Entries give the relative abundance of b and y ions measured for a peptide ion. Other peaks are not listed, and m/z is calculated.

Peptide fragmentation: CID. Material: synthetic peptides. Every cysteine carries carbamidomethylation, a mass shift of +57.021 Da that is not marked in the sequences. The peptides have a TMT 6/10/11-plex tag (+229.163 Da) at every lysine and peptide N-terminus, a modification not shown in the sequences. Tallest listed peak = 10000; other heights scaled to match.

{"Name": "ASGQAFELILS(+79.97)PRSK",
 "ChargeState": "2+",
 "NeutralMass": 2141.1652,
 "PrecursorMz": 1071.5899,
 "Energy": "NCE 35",
 "Mz": [716.462,883.460,1146.636,1033.552,1259.720,920.468,996.544,785.434,921.490,376.276,791.425,573.319,1222.712,644.357,849.463,877.974,1109.628,463.308,840.440,1351.755,445.261,1679.872,619.409,749.915,1569.860,388.239,1426.718,1498.823,1523.771,1697.919],
 "intensity": [10000,5200,3101,2600,2200,2000,1700,1400,1300,1000,1000,700,700,600,500,500,500,400,400,400,300,300,200,200,200,100,100,100,100,100],
 "annotation": ["y4","y5","b9","b8","b10","b7","y6","y11++","y14++","y1","b6","b4","y8","b5","y12++","y13++","y7","y2","b13++","y9","b3","b13","y3","y10++","y11","b2","b11","y10","b12","y12"]}

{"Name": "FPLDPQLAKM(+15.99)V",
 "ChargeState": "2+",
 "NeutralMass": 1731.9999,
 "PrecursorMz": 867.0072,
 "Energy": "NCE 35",
 "Mz": [702.402,1031.612,377.239,1356.776,678.892,734.950,808.468,587.375,622.380,693.417,799.455,806.501,1040.598,1111.635,1146.639,516.310,630.365,927.514],
 "intensity": [10000,6099,1899,1600,500,500,500,300,200,200,200,200,200,200,200,100,100,100],
 "annotation": ["b4","y7","b1","y10","y10++","b9++","b10++","b3","y3","y4","b5","y5","b7","b8","y8","y7++","y9++","b6"]}

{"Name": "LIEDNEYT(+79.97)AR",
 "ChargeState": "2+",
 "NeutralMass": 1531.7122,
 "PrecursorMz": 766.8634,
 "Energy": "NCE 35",
 "Mz": [719.276,700.408,1190.473,833.319,246.156,943.493,343.254,585.381,456.338,474.677,590.233,814.451,1106.557,595.740,948.346,1358.608],
 "intensity": [10000,1500,800,600,500,400,300,300,200,200,200,200,200,100,100,100],
 "annotation": ["y5","b4","y9","y6","y2","b6","b1","b3","b2","y7++","y4","b5","b7","y9++","y7","b9"]}